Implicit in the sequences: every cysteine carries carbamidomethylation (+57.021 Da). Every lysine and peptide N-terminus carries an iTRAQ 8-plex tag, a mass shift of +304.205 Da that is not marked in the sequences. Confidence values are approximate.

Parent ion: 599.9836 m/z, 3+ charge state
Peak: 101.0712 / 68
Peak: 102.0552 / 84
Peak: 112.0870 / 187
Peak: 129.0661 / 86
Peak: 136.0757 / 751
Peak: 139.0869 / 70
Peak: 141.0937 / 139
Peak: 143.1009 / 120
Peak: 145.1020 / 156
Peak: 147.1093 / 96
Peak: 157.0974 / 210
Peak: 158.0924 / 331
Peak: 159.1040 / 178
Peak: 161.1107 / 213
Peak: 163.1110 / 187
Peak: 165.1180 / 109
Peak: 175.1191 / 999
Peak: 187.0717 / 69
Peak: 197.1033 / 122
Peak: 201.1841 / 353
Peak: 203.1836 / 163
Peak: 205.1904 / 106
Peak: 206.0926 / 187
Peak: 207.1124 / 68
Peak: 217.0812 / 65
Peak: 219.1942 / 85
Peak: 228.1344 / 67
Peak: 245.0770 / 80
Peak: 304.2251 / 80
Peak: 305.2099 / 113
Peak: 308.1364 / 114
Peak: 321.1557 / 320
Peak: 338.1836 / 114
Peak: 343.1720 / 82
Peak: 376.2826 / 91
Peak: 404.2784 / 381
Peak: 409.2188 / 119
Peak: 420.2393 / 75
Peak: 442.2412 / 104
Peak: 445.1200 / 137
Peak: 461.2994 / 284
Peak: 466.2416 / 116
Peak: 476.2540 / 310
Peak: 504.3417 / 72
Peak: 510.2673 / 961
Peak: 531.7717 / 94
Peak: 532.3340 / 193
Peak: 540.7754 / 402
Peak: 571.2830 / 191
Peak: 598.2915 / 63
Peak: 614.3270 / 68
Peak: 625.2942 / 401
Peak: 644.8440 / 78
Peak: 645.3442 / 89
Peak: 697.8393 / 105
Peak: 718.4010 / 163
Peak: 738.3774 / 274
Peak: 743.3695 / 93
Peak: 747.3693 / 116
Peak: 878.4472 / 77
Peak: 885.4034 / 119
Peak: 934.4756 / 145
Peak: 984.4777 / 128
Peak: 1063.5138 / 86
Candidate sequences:
- VGAADEGRIDTAYR (high, 99%)
Mods: only the fixed ones | Formula: C69[13C]7H124N23[15N]O26 | Calculated mass: 1796.9324 Da | Matched intensity: 66% | Bond coverage: 12 of 13 | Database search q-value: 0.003 | Protein match: Alanine--tRNA ligase, mitochondrial (Aars2, D3ZX08) | Observed mass: 1796.929 Da | Order taken from the database: G7-R8
Identified fragments: 175.1191 y1, 338.1836 y2, 409.2188 y3, 510.2673 y4, 625.2942 y5, 738.3774 y6, 476.2540 y8++, 540.7754 y9++, 598.2915 y10++, 697.8393 y13++, 404.2784 b1, 461.2994 b2, 532.3340 b3, 718.4010 b5, 644.8440 b10++, 158.0924 y1-NH3, 321.1557 y2-NH3, 934.4756 y8-NH3, 1063.5138 y9-NH3, 531.7717 y9-H2O++, 376.2826 a1, 504.3417 a3, 101.0712 internal GA-CO, 129.0661 internal GA, 187.0717 internal AD, 217.0812 internal DT, 245.0770 internal DE, 343.1720 internal EGR, 442.2412 internal GRID, 102.0552 imm E, 112.0870 imm R-NH3, 136.0757 imm Y, 305.2099 cleaved tag, 645.3442 b10++ isotope

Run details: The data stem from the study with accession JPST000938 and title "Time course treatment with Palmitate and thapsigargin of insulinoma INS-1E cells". Source species: Rattus rattus. Protein cleavage by trypsin. MS/MS on LTQ Orbitrap Velos, fragmentation by HCD.